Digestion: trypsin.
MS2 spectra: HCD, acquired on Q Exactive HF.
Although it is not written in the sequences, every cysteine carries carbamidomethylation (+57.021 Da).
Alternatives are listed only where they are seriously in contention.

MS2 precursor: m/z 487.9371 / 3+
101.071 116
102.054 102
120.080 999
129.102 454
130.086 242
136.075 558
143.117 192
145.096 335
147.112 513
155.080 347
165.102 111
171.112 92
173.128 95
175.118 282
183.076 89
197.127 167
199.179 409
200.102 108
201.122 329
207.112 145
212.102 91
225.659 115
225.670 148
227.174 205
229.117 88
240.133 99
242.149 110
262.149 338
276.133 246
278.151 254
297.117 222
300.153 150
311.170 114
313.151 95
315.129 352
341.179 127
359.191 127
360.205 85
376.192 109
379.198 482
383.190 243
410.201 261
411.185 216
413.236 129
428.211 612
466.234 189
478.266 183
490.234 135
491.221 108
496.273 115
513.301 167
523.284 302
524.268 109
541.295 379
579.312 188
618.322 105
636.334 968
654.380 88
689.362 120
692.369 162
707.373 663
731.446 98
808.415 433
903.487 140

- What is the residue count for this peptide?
  14 residues long.

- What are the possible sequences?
  1. QADLILTAGTVTMK, 99%

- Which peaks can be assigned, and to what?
    147.112 y1
  278.151 y2
  379.198 y3
  478.266 y4
  579.312 y5
  636.334 y6
  707.373 y7
  808.415 y8
  200.102 b2
  315.129 b3
  428.211 b4
  541.295 b5
  654.380 b6
  129.102 y1-H2O
  130.086 y1-NH3
  618.322 y6-H2O
  689.362 y7-H2O
  903.487 y9-H2O
  183.076 b2-NH3
  297.117 b3-H2O
  410.201 b4-H2O
  411.185 b4-NH3
  523.284 b5-H2O
  524.268 b5-NH3
  101.071 a1
  513.301 a5
  173.128 internal-TV-CO
  199.179 internal-LI-CO
  201.122 internal-TV
  227.174 internal-LI
  229.117 internal-DL
  300.153 internal-ADL
  359.191 internal-GTVT
  413.236 internal-ADLI

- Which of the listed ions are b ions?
  b2, b3, b4, b5 and b6.

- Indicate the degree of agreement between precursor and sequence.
  Theoretical m/z 487.9376; mass error -1.0 ppm.

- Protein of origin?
  NAD(P)H-quinone oxidoreductase subunit K, chloroplastic (ndhK, P56756, Arabidopsis thaliana), residues 71 to 84 (other genes whose proteins hold it: 3).

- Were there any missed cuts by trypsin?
  None.